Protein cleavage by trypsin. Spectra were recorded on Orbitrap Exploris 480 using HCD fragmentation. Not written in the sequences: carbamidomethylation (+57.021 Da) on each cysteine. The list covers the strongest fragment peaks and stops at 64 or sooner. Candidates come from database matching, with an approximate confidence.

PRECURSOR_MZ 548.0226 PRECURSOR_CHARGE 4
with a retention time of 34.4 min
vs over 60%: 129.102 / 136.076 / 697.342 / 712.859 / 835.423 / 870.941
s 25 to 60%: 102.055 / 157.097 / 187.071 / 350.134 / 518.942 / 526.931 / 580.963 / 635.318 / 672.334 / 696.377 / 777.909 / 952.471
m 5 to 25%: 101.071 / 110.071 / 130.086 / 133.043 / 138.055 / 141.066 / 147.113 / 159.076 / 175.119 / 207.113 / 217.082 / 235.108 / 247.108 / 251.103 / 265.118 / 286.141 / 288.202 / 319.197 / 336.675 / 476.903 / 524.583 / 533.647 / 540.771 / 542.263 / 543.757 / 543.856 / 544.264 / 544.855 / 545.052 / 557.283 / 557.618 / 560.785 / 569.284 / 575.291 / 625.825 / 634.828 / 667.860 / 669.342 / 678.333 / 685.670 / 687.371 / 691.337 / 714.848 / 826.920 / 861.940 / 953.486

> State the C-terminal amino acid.
Lysine, i.e. K.

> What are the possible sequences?
VGEYADYGSQKAKETKDATK
Confidence: 99%

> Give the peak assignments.
101.071: imm. Q | 102.055: imm. E | 129.102: a2 | 130.086: y1-NH3 | 136.076: imm. Y | 147.113: y1 | 157.097: b2 | 159.076: internal GE-CO | 187.071: internal GE | 207.113: internal YA-CO | 235.108: internal YA | 286.141: b3 | 319.197: y3 | 350.134: internal GEY | 518.942: y14^3 | 557.283: y15^3 | 557.618: y15^3+i | 580.963: y16^3 | 635.318: y17^3 | 667.860: y12^2 | 678.333: y18^3 | 687.371: y13-H2O^2 | 696.377: y13^2 | 697.342: y19^3 | 777.909: y14^2 | 835.423: y15^2 | 861.940: y16-H2O^2 | 870.941: y16^2 | 952.471: y17^2

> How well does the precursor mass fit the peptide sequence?
Since the calculated m/z is 548.0235, the error works out to -1.6 ppm.

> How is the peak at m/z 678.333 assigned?
Ion: y18^3. m/z: 678.333. Corresponds to the last 18 residues (EYADYGSQKAKETKDATK), charge 3+.

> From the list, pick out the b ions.
b2 and b3.